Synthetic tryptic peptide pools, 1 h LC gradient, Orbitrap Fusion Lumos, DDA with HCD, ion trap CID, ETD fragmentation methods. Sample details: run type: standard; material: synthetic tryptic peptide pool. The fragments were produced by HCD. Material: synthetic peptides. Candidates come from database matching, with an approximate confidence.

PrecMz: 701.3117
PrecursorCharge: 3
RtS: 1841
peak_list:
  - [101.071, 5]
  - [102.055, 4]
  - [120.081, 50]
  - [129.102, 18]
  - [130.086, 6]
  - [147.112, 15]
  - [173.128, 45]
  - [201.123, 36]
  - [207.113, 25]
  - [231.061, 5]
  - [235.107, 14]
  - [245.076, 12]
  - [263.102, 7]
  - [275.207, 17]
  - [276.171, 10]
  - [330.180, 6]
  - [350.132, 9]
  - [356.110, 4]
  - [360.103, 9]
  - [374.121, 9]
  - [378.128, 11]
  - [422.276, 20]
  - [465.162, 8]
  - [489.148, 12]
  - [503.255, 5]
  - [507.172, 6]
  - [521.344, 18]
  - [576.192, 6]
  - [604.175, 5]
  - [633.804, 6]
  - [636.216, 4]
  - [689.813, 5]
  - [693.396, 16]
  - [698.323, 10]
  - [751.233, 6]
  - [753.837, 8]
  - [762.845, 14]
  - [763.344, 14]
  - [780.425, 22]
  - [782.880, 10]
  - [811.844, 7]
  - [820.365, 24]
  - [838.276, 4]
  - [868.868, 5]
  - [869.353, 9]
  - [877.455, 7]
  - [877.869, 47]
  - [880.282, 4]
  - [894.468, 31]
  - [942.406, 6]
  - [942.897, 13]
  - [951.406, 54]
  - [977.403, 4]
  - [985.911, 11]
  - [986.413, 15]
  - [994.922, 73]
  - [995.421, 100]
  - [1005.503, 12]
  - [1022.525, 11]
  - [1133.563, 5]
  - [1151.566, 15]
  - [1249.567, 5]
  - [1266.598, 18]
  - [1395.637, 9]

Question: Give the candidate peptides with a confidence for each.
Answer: ISFDDEEDEQNSGDVFKK, probability 0.99

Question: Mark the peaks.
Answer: 101.071 -> imm. Q | 102.055 -> imm. E | 120.081 -> imm. F | 129.102 -> y_1-H2O | 130.086 -> y_1-NH3 | 147.112 -> y_1 | 173.128 -> a_2 | 201.123 -> b_2 | 207.113 -> int. SF-CO | 231.061 -> int. DD | 235.107 -> int. SF | 245.076 -> int. DE | 263.102 -> int. FD | 275.207 -> y_2 | 276.171 -> int. FK | 330.180 -> b_3-H2O | 350.132 -> int. SFD | 356.110 -> int. DEE-H2O | 360.103 -> int. DDE | 374.121 -> int. DEE | 378.128 -> int. FDD | 422.276 -> y_3 | 465.162 -> int. SFDD | 489.148 -> int. DDEE | 503.255 -> y_9-NH3(2+) | 507.172 -> int. FDDE | 521.344 -> y_4 | 633.804 -> y_11(2+) | 689.813 -> y_12-NH3(2+) | 693.396 -> y_6 | 698.323 -> y_12(2+) | 753.837 -> y_13-H2O(2+) | 762.845 -> y_13(2+) | 763.344 -> y_13(2+) M+1 | 780.425 -> y_7 | 811.844 -> y_14-NH3(2+) | 820.365 -> y_14(2+) | 868.868 -> y_15-H2O(2+) | 869.353 -> y_15-NH3(2+) | 877.869 -> y_15(2+) | 894.468 -> y_8 | 942.406 -> y_16-H2O(2+) | 942.897 -> y_16-NH3(2+) | 951.406 -> y_16(2+) | 985.911 -> y_17-H2O(2+) | 986.413 -> y_17-NH3(2+) | 994.922 -> y_17(2+) | 995.421 -> y_17(2+) M+1 | 1005.503 -> y_9-NH3 | 1022.525 -> y_9 | 1133.563 -> y_10-H2O | 1151.566 -> y_10 | 1249.567 -> y_11-NH3 | 1266.598 -> y_11 | 1395.637 -> y_12

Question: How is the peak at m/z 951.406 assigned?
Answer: m/z 951.406 is labelled y_16(2+), which refers to the last 16 residues (FDDEEDEQNSGDVFKK), charge 2+.